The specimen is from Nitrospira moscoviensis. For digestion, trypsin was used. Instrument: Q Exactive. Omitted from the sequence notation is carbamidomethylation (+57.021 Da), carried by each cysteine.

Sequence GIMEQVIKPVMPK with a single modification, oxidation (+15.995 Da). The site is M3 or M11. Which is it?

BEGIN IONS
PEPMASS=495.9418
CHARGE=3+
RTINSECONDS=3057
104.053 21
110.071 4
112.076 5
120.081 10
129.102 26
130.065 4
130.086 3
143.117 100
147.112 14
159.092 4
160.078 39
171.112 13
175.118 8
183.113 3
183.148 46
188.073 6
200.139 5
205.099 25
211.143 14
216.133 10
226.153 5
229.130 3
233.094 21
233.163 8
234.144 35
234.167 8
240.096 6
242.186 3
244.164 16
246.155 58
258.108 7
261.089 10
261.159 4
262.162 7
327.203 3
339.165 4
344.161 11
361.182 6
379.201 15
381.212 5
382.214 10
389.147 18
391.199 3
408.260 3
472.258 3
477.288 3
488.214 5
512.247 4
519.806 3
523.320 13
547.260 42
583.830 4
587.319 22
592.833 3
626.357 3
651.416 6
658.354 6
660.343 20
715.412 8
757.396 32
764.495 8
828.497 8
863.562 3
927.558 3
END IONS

y5 at 587.319, y6 at 715.412 and y7 at 828.497 can be explained by M11 but not by M3. site: M11 | peptide: GIMEQVIKPVM(+15.99)PK.

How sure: 0.99
Fragment matches:
* 147.112 = y1
* 244.164 = y2
* 391.199 = y3
* 587.319 = y5
* 715.412 = y6
* 828.497 = y7
* 927.558 = y8
* 592.833 = y10²⁺
* 658.354 = y11²⁺
* 171.112 = b2
* 129.102 = y1-H2O
* 130.086 = y1-NH3
* 226.153 = y2-H2O
* 327.203 = y3-CH4SO
* 472.258 = y4-H2O
* 523.320 = y5-CH4SO
* 651.416 = y6-CH4SO
* 764.495 = y7-CH4SO
* 863.562 = y8-CH4SO
* 519.806 = y9-NH3²⁺
* 583.830 = y10-H2O²⁺
* 626.357 = y11-CH4SO²⁺
* 143.117 = a2
* 344.161 = internal PVM(+15.99)
* 389.147 = internal MEQ
* 488.214 = internal MEQV
* 104.053 = Imm-M
Likely co-fragmented peptide: MTPIWDAR/2 at m/z 495.24, with y1 175.118, b2 233.094, y2 246.155, y3 361.182, y4 547.260, y5 660.343, y6 757.396